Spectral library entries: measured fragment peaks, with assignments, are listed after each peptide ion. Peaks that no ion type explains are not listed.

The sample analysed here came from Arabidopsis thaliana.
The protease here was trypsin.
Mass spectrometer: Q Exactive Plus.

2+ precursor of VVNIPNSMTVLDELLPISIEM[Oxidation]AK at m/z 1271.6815
199.144	19	b2
200.139	20	y2-H2O
212.102	7	internal PN
228.133	6	internal NI
299.134	7	internal PNS
313.187	100	b3
327.202	7	internal VNI
398.276	19	a4
426.271	13	b4
494.226	6	y4
694.344	10	y6
840.489	15	y8-CH4SO
904.480	52	y8
1017.567	14	y9
1059.043	6	y19 2+
1059.550	11	y19 2+ M+1
1259.699	6	y11
1374.722	9	y12
1487.798	11	y13
1586.864	6	y14
1687.932	7	y15
2053.097	17	y19-CH4SO
2117.088	33	y19
Confidence: very strong, 99%